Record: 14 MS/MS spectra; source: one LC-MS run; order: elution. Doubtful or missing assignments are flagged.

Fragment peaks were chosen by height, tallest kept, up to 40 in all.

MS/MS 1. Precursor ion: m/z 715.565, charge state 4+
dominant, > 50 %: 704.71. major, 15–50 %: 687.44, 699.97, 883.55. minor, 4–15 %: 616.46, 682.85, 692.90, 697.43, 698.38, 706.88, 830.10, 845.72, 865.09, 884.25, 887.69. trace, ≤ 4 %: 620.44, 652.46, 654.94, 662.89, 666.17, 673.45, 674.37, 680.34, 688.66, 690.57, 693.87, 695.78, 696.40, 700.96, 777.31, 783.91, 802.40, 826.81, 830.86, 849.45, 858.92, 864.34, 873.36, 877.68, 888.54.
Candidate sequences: no confident match

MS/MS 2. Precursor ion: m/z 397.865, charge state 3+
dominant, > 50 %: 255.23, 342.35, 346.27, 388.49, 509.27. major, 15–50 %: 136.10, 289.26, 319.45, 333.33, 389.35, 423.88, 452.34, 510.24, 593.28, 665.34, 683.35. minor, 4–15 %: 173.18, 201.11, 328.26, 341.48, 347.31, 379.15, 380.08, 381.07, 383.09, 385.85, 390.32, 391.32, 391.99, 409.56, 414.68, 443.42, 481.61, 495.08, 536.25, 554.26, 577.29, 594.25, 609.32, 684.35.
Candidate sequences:
* (+57.02)-DGKPVEYGGGR: tentative, 40%
* D(+57.02)GKPVEYGGGR: doubtful, 10%
* DGK(+57.02)PVEYGGGR: doubtful, 10%
* other: tentative, 40%
The doubt is over which residue is modified.
Fragment ions, assuming the first: 346.27 = y4, 255.23 = y5(2+), 342.35 = b6(2+), 509.27 = y5 or b10(2+), 683.35 = b6, 423.88 = b7(2+), 289.26 = y3, 333.33 = b6-H2O(2+), 452.34 = b8(2+), 136.10 = immonium Y, 684.35 = b6+i, 173.18 = b1, 328.26 = y4-H2O, 391.99 = precursor-H2O(3+), 443.42 = b8-H2O(2+), 554.26 = b5, 414.68 = b7-H2O(2+), 536.25 = b5-H2O

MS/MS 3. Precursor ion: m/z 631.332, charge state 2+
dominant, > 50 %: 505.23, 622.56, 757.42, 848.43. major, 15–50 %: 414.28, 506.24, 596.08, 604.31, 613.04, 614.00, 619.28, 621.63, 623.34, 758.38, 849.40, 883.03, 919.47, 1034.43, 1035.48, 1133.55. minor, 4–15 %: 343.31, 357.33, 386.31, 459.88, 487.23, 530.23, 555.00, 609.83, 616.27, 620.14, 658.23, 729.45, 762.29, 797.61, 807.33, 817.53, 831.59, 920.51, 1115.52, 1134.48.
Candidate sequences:
* KVDAPFVPSC(+71.04)K: leaning, 70%
* other: doubtful, 30%
Fragment ions: 505.23 = y4, 848.43 = y7, 622.56 = precursor-H2O(2+), 757.42 = b7, 1034.43 = y9, 919.47 = y8, 849.40 = y7+i, 1133.55 = y10, 758.38 = b7+i, 1035.48 = y9+i, 506.24 = y4+i, 604.31 = y5, 414.28 = b4, 1134.48 = y10+i, 487.23 = y4-H2O, 920.51 = y8+i, 343.31 = b3, 386.31 = a4, 658.23 = b6, 729.45 = a7

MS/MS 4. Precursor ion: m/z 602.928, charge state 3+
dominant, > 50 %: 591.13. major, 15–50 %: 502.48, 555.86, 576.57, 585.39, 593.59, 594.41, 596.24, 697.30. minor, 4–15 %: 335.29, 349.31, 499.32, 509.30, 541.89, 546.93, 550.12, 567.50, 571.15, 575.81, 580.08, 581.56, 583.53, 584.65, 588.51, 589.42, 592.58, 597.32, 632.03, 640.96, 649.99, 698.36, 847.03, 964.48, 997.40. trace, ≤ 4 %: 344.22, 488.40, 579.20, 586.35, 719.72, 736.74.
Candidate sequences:
* ENTHISAEDLTSC(+71.04)C(+57.02)R: tentative, 40%
* other: tentative, 60%
Fragment ions: 596.24 = y4, 697.30 = y5, 555.86 = b10(2+), 509.30 = y3, 546.93 = b10-H2O(2+), 698.36 = y5+i, 499.32 = b9(2+), 649.99 = b12(2+), 349.31 = y5(2+), 597.32 = y4+i, 997.40 = b9, 335.29 = y2, 579.20 = y4-NH3

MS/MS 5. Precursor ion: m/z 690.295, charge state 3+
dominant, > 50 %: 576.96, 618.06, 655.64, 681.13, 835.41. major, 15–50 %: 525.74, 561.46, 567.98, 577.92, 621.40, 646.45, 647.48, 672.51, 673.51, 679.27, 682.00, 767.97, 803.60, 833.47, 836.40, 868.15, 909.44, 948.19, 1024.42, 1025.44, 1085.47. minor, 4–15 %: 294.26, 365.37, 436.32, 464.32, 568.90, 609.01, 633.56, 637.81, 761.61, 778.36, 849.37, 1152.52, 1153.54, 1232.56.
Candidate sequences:
* RFDC(+71.04)PSESGALGDQAEC(+57.02)R: doubtful, 30%
* other: leaning, 70%
Fragment ions: 618.06 = b11(2+), 835.41 = y7, 646.45 = b12(2+), 803.60 = b15(2+), 561.46 = b10(2+), 525.74 = b9(2+), 767.97 = b14(2+), 836.40 = y7+i, 868.15 = b16(2+), 778.36 = y6, 609.01 = b11-H2O(2+), 464.32 = y3

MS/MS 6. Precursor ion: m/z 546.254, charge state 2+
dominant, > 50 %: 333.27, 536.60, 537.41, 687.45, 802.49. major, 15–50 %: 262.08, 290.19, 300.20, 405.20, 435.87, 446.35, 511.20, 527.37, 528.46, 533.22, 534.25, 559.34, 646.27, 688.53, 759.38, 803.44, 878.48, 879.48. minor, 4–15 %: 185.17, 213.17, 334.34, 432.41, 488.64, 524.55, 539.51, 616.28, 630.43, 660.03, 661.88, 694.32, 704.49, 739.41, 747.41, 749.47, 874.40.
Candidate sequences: not identified

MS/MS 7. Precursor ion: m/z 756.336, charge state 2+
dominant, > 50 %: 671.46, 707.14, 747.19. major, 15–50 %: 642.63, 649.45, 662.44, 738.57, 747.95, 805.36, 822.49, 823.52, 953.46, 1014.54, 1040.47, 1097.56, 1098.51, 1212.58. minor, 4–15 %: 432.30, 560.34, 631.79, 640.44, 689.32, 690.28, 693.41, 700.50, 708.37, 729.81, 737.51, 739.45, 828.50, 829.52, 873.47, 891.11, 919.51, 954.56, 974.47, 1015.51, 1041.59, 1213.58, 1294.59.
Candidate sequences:
* VAEN(+0.98)GSMDFQDVAK: fairly confident, 95%
Formula: C63H98N16O25S
Fragment ions: 747.19 = precursor-H2O(2+), 671.46 = y12(2+), 707.14 = y13(2+), 822.49 = y7, 1097.56 = y10, 953.46 = y8, 1212.58 = y11, 823.52 = y7+i, 1040.47 = y9, 805.36 = b8, 1098.51 = y10+i, 1213.58 = y11+i, 560.34 = y5, 432.30 = y4, 690.28 = b7, 954.56 = y8+i, 1041.59 = y9+i, 689.32 = y6-H2O, 1294.59 = b12

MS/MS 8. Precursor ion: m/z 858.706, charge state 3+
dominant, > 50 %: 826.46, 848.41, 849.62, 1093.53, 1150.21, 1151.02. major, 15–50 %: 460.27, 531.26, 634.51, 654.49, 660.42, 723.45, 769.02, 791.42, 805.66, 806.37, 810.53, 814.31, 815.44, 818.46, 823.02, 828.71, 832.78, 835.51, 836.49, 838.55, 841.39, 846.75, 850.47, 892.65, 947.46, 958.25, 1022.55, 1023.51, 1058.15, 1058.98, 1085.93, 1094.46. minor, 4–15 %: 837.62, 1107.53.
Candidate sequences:
* (+57.02)-GFC(+57.02)HLYSGQEAC(+57.02)C(+57.02)VGMEAAITR: tentative, 50%
* GFC(+57.02)H(+57.02)LYSGQEAC(+57.02)C(+57.02)VGMEAAITR: doubtful, 15%
* other: doubtful, 35%
The doubt is over which residue is modified.
Fragment ions, assuming the first: 848.41 = y8, 1093.53 = b19(2+), 1150.21 = b20(2+), 1058.15 = b18(2+), 1022.55 = b17(2+), 814.31 = b13(2+), 654.49 = b11(2+), 947.46 = y9, 958.25 = b16(2+), 835.51 = b6, 660.42 = y6, 892.65 = b15(2+), 531.26 = y5, 460.27 = y4, 634.51 = y11(2+), 791.42 = y7, 1107.53 = y10 or b9

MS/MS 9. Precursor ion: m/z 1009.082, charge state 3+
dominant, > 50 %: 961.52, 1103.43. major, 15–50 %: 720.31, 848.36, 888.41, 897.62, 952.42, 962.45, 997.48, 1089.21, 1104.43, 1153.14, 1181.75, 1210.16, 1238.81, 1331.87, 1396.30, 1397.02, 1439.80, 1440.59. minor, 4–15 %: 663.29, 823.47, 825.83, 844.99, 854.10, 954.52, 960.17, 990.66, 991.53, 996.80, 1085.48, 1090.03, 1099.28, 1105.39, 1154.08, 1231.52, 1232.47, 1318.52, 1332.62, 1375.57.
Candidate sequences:
* FRDMLC(+57.02)EFC(+57.02)DSSSASKPSAGAGGGGEESQ isolated at M+1: tentative, 40%
* other: tentative, 60%
Fragment ions: 961.52 = b16(2+), 1103.43 = y13, 1396.30 = b27(2+), 1089.21 = b19(2+), 1153.14 = b21(2+), 1104.43 = y13+i, 1439.80 = b28(2+), 1331.87 = b26(2+), 1181.75 = b22(2+) or y24(2+), 952.42 = b7, 897.62 = b15(2+), 1238.81 = b24(2+), 720.31 = y8, 888.41 = b15-H2O(2+) or b26(3+), 848.36 = y10, 1210.16 = b23(2+), 854.10 = b14(2+), 663.29 = y7 or b5, 1318.52 = y15, 1231.52 = y14, 960.17 = b28(3+) or y28(3+), 1085.48 = y13-H2O, 823.47 = b6, 1232.47 = y14+i, 825.83 = y19(2+)

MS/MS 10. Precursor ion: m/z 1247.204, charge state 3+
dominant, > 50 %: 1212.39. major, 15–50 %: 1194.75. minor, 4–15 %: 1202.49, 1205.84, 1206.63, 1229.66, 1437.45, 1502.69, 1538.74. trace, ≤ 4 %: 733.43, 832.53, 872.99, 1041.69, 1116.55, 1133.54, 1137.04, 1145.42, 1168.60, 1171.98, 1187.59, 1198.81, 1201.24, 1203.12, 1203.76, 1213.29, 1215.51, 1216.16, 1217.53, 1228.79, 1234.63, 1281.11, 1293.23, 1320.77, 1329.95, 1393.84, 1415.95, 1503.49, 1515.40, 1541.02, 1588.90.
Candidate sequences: unassigned

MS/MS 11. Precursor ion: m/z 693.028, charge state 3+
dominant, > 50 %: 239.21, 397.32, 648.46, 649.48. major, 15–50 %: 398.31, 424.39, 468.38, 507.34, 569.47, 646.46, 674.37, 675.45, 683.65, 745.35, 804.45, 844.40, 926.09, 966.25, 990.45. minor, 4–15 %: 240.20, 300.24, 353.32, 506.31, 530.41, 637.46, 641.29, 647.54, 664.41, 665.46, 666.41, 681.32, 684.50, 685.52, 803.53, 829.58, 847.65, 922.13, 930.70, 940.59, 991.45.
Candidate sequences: no peptide assigned

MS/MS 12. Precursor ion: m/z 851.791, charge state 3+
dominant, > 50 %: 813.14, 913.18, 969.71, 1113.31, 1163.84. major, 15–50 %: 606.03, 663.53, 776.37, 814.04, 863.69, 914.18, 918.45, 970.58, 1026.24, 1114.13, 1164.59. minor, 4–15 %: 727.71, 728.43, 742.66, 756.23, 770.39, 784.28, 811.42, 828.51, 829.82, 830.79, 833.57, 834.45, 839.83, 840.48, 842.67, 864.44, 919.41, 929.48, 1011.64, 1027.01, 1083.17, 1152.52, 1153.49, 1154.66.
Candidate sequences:
* NLTC(+71.04)ILVTGIEDPVRDEVPASIK: leaning, 70%
* other: doubtful, 30%
Fragment ions: 1163.84 = y21(2+), 1113.31 = y20(2+), 813.14 = y15(2+), 969.71 = y18(2+), 913.18 = y17(2+), 863.69 = y16(2+), 1026.24 = y19(2+), 606.03 = y11(2+) or b11-H2O(2+), 663.53 = y12(2+) or b12-H2O(2+), 840.48 = y8-H2O, 727.71 = y13(2+), 784.28 = y14(2+), 929.48 = b8, 828.51 = b7, 811.42 = b7-NH3, 742.66 = y20(3+)

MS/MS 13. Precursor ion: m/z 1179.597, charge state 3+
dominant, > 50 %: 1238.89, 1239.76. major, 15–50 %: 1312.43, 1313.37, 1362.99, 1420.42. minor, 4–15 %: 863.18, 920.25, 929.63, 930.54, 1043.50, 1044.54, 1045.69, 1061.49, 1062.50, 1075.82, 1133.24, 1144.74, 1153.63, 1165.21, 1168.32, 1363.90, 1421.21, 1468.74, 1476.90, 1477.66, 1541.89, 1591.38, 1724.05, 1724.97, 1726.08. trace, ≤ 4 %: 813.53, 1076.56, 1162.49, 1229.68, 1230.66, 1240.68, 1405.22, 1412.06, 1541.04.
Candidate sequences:
* INEVELDTFPDNPTIDPVTGDVLLGC(+71.04)HPIGFK: doubtful, 35%
* other: leaning, 65%
Fragment ions: 1238.89 = y23(2+), 1312.43 = y24(2+), 1420.42 = y26(2+) or b26(2+), 1362.99 = y25(2+), 1061.49 = b9, 1075.82 = y20(2+) or b20-H2O(2+), 1476.90 = y27(2+), 920.25 = y17(2+), 1043.50 = b9-H2O, 1062.50 = b9+i, 1724.97 = y16+i, 1724.05 = y16, 929.63 = y8, 1229.68 = y23-H2O(2+), 813.53 = b7

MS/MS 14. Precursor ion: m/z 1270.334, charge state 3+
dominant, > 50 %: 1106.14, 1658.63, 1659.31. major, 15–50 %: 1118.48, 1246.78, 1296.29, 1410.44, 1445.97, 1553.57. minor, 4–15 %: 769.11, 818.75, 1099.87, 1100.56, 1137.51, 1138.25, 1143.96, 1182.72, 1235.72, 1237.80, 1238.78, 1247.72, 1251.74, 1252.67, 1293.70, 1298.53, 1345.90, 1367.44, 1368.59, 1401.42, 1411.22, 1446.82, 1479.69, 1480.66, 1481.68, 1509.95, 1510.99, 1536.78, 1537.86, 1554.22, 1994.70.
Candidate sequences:
* DYTLPLSQAEVVQEGNDVTLVGWGTQVHVLLEVAK isolated at M+1: fairly confident, 90%
Formula: C171H271N43O55
Fragment ions: 1658.63 = y31(2+), 1106.14 = y31(3+), 1445.97 = y27(2+), 1296.29 = y24(2+), 1118.48 = b10, 1246.78 = y23(2+), 1410.44 = y26(2+), 1553.57 = y29(2+), 1345.90 = y25(2+), 1509.95 = y28(2+), 769.11 = y14(2+), 1100.56 = b10-H2O, 1479.69 = y13, 1536.78 = y14, 1298.53 = b12-H2O, 1182.72 = y22(2+), 1537.86 = y14+i, 1480.66 = y13+i, 1293.70 = y12, 1237.80 = y23-H2O(2+), 818.75 = y15(2+)

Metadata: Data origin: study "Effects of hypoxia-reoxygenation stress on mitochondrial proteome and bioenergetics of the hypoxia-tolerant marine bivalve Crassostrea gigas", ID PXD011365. Organism(s): Magallana gigas. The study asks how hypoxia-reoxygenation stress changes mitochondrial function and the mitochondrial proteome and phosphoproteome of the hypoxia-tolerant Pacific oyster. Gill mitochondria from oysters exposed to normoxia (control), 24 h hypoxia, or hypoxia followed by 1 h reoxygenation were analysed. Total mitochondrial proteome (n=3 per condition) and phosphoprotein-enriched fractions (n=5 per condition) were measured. Experimental condition: material: gill mitochondria; extract: phosphoprotein-enriched mitochondrial proteins. Proteolysis was carried out with trypsin. Dissociation method: CID. Fragment tolerance: 0.5 m/z.